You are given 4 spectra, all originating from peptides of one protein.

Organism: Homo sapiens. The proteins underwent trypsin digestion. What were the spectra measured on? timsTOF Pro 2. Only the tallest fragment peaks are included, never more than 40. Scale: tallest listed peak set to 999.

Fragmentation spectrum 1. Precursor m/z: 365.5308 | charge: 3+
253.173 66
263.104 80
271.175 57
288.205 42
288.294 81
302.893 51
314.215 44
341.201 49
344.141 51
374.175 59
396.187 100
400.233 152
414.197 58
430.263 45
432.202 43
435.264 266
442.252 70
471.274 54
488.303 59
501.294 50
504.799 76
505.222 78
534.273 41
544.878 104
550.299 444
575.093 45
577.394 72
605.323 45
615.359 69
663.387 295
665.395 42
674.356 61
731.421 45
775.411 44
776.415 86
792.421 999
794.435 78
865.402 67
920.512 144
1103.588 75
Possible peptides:
* SSKELDFLR - 99%
Explained peaks: {"271.175": "y2-NH3", "288.205": "y2", "414.197": "b4-H2O", "432.202": "b4", "435.264": "y3", "550.299": "y4", "663.387": "y5", "775.411": "y6-NH3", "792.421": "y6", "920.512": "y7"}

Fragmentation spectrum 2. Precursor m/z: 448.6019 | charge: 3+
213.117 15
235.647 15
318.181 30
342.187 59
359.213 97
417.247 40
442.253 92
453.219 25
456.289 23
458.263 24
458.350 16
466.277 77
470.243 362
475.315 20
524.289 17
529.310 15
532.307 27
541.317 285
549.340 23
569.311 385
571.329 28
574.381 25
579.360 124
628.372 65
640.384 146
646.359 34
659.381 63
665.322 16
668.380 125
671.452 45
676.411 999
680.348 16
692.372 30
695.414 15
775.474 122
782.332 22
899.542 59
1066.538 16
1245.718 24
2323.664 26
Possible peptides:
* RGQQVVPLKYR - 99%
Explained peaks: {"342.187": "b3", "442.253": "a4", "453.219": "b4-NH3", "466.277": "y3", "470.243": "b4", "541.317": "a5", "569.311": "b5", "579.360": "y4", "640.384": "a6", "659.381": "y5-NH3", "668.380": "b6", "676.411": "y5", "775.474": "y6"}

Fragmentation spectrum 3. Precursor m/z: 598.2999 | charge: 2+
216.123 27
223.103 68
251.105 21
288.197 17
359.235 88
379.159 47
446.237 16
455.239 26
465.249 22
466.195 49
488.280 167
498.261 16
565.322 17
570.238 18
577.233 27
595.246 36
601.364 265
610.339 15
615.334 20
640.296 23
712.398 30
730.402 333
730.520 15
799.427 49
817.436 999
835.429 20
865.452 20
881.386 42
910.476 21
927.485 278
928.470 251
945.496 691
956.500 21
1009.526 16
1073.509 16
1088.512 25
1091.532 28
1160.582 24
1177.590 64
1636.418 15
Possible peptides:
* SYQSELEALR - 99%
Explained peaks: {"223.103": "a2", "251.105": "b2", "288.197": "y2", "359.235": "y3", "379.159": "b3", "466.195": "b4", "488.280": "y4", "577.233": "b5-H2O", "595.246": "b5", "601.364": "y5", "712.398": "y6-H2O", "730.402": "y6", "799.427": "y7-H2O", "817.436": "y7", "927.485": "y8-H2O", "928.470": "y8-NH3", "945.496": "y8", "1091.532": "y9-NH3"}

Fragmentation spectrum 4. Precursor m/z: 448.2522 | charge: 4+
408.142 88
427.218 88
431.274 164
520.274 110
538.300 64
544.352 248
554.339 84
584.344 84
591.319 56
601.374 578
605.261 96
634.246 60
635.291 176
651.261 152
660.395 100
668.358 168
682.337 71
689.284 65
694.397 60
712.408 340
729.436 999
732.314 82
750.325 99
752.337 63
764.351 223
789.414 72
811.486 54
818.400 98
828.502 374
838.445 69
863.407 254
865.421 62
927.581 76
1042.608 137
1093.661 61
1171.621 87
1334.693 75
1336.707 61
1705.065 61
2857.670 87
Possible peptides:
* VLDKYEDVVQGLQKR - 99%
Explained peaks: {"431.274": "y3", "520.274": "int LDKY", "544.352": "y4", "584.344": "y5-NH3", "601.374": "y5", "712.408": "y6-NH3", "729.436": "y6", "789.414": "y13++", "811.486": "y7-NH3", "828.502": "y7", "863.407": "b7", "927.581": "y8", "1042.608": "y9", "1171.621": "y10", "1334.693": "y11"}

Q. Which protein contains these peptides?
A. Periplakin (PPL, O60437).